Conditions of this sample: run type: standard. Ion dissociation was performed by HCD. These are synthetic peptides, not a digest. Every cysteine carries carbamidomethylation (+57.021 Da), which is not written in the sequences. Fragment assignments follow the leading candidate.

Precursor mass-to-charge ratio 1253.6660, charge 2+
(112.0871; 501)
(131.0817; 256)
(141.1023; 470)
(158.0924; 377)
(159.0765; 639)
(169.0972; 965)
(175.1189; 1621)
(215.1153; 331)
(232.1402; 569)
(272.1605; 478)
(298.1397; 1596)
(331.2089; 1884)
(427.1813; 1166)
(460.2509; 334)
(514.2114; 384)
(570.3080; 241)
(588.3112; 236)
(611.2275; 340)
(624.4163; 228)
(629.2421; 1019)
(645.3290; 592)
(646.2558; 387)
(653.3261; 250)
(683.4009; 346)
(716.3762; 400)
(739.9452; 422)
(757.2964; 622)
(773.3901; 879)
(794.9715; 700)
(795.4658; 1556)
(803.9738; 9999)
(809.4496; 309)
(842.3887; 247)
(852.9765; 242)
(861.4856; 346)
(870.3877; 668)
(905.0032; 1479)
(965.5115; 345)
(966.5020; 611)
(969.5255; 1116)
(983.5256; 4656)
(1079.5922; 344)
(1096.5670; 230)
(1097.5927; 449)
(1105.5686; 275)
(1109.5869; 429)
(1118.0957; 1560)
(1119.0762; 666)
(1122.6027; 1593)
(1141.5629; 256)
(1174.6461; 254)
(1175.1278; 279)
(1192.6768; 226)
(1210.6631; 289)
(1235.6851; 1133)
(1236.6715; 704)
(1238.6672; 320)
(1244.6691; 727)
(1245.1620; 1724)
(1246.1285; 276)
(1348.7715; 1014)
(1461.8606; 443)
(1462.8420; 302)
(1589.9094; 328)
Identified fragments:
112.0871,immonium R-NH3
131.0817,a2
141.1023,internal PA-CO
158.0924,y1-NH3
159.0765,b2
169.0972,internal PA
175.1189,y1
215.1153,y2-NH3
232.1402,y2
272.1605,b3
298.1397,internal PAE
331.2089,y3
427.1813,internal PAEE
460.2509,y4
514.2114,internal PAEES
588.3112,y5
629.2421,internal PAEESD
645.3290,y6
683.4009,y13^2+
739.9452,y14^2+
773.3901,y8
794.9715,y15-H2O^2+
795.4658,y15-NH3^2+
803.9738,y15^2+
852.9765,y16-NH3^2+
861.4856,y16^2+
905.0032,y17^2+
965.5115,y10-H2O
966.5020,y10-NH3
969.5255,y18^2+
983.5256,y10
1109.5869,y21-NH3^2+
1118.0957,y21^2+
1122.6027,y11-NH3
1235.6851,y12-NH3
1244.6691,parent-H2O^2+
1245.1620,parent-NH3^2+
1348.7715,y13-NH3
1461.8606,y14-NH3
1589.9094,y15-NH3
Rank 1: SAIPAEESDQLLIRPLGAGQEVGR
Probability correct: 99%
Mods: none
Molecular formula: C107H180N32O37
Calculated monoisotopic mass: 2505.3187 Da
Share of listed intensity explained: 84%
Bond coverage: 16 of 23
Precursor neutral mass: 2505.317 Da
Residues the ladder does not order: S1-A2, P4-E6, L12-R14, P15-L16, G17-A18